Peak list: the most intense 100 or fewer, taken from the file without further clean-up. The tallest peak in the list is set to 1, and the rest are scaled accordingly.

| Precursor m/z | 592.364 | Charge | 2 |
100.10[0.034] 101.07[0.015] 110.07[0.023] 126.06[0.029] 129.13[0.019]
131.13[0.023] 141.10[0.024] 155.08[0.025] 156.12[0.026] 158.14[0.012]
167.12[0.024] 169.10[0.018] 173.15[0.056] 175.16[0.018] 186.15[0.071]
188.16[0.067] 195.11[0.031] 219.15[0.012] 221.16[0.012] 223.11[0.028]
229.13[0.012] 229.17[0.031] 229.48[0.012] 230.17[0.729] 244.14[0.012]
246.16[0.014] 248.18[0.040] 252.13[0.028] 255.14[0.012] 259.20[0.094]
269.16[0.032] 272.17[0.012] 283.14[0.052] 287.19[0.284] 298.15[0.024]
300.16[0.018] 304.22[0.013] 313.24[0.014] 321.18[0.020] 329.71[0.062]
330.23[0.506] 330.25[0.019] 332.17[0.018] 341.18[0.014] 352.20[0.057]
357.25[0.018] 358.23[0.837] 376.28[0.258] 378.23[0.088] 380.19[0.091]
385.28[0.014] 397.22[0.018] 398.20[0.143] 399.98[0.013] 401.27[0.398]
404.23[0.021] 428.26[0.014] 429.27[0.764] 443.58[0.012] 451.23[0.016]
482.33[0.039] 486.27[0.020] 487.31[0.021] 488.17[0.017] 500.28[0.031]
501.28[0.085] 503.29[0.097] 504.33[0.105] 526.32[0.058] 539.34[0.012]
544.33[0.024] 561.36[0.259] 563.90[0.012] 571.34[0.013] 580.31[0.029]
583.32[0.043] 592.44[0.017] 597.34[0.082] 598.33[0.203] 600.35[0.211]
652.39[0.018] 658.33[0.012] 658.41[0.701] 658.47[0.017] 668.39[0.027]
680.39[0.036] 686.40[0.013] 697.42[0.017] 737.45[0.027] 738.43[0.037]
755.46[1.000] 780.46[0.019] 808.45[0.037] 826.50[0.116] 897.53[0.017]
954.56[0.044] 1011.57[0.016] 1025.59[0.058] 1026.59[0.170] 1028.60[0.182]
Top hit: [TMT6plex]-GAAPPGQK[TMT6plex] (0.99)
Calculated monoisotopic mass: 1182.7127 Da; Cleavages seen: 7 of 7; Order not fixed by the main ion series: none
Peak assignments: 101.07 [immonium Q], 129.13 [tag reporter], 131.13 [tag reporter], 141.10 [int(AP-CO)], 155.08 [int(PG)], 167.12 [int(PP-CO)], 169.10 [int(AP)], 195.11 [int(PP)], 230.17 [intact tag], 252.13 [int(PPG)], 259.20 [a1], 283.14 [int(PGQ)], 287.19 [b1], 329.71 [y4 2+], 330.23 [a2], 358.23 [b2], 376.28 [y1], 378.23 [y5 2+], 380.19 [int(PPGQ)], 401.27 [a3], 429.27 [b3], 487.31 [y2-NH3], 504.33 [y2], 526.32 [b4], 544.33 [y3-NH3], 561.36 [y3], 652.39 [a6], 658.41 [y4], 680.39 [b6], 738.43 [y5-NH3], 755.46 [y5], 780.46 [a7], 808.45 [b7], 826.50 [y6], 897.53 [y7]

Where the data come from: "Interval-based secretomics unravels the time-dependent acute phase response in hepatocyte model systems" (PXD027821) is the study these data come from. Sample origin: Homo sapiens. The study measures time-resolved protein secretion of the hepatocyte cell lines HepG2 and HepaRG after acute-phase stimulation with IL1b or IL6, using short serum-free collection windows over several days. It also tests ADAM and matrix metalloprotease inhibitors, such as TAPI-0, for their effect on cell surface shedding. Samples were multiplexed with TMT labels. Proteolysis was carried out with trypsin. Spectrometer: Q Exactive.